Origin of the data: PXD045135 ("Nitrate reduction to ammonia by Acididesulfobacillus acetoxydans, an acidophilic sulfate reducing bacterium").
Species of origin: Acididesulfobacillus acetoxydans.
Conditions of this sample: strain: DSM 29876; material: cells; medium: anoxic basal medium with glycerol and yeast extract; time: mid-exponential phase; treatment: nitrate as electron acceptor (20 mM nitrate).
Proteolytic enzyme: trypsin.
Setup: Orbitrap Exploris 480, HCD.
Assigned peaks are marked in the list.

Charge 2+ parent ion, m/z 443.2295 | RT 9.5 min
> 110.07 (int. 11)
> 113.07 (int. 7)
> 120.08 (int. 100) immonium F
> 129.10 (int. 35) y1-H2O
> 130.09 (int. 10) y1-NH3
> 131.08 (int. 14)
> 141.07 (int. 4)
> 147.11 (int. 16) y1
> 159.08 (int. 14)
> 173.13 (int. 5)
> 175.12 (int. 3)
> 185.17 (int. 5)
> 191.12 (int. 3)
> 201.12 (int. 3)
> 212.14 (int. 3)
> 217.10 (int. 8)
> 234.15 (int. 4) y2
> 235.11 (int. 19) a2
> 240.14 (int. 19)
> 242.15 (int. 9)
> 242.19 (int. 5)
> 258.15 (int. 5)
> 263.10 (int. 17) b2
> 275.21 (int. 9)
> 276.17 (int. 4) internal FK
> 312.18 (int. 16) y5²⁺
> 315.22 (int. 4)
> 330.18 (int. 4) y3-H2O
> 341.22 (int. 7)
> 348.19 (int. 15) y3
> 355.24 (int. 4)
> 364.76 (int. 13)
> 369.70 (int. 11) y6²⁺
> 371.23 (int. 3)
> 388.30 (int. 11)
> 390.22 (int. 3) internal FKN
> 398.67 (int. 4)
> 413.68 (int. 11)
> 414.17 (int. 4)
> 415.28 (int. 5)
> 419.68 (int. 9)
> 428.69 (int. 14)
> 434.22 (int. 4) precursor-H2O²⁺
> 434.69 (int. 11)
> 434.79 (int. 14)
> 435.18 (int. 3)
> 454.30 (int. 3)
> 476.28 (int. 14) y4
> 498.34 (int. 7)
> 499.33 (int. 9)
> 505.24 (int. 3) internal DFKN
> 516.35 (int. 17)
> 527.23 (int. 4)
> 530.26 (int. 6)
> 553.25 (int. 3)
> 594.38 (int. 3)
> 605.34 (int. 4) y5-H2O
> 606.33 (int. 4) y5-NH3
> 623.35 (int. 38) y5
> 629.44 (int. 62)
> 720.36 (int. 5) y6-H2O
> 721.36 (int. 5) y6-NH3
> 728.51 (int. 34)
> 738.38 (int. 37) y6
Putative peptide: FDFKNSK
Chance of being right: 0.99
Formula: C41H60N10O12
Theoretical neutral mass: 884.4392 Da
Backbone bonds with an ion: 6 of 6
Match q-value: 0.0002
Protein: Nucleotide-binding protein DEACI_0378 (DEACI_0378, A0A8S0VY17)
Residues: 33-39
Order not shown by the fragments: none